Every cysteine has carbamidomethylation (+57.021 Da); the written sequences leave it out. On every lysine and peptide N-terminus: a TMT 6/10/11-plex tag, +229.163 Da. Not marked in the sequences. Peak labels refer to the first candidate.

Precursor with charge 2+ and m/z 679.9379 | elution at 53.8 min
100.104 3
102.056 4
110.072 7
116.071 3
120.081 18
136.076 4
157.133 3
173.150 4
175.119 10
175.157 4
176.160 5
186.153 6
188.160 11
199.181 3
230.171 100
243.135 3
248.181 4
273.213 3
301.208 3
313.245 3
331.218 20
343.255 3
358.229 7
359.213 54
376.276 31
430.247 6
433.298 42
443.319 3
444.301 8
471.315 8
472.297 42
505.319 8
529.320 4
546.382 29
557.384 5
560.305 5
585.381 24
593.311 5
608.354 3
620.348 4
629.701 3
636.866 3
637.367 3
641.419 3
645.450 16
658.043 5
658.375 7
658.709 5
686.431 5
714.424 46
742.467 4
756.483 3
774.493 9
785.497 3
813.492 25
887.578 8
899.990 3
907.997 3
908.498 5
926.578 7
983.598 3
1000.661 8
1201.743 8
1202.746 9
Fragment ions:
230.171: whole tag
359.213: b1+
714.424: b4+
472.297: b2+
433.298: y2+
376.276: y1+
546.382: y3+
813.492: b5+
585.381: b3+
331.218: a1+
645.450: y4+
774.493: y5+
1000.661: y7+
444.301: a2+
887.578: y6+
926.578: b6+
686.431: a4+
557.384: a3+
102.056: imm(E)
243.135: int(LE)
983.598: b7+
785.497: a5+
756.483: y5-H2O+
Candidate peptides:
* ELLEVIGK (99%)
Modifications: only the fixed ones | Elemental formula: C57[13C]8H113N11[15N]2O17 | Explained intensity: 70% | Bond coverage: 7 of 7 | Species: Mus musculus | Order taken from the database: none

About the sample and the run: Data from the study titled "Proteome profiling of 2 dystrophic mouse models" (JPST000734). Organism: Mus musculus. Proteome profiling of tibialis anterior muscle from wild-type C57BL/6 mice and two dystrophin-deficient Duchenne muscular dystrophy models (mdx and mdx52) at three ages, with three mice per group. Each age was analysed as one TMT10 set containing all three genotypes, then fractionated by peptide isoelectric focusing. Experimental condition: strain: C57BL/6 background; material: tibialis anterior muscle; health: mixed: healthy and Duchenne muscular dystrophy models; multiplexed genotypes: wild type, mdx, mdx52 (3 mice each); fraction: IEF fraction 47. Proteins were proteolysed with trypsin. The peptide ions were fragmented by HCD; the mass spectrometer was Q Exactive.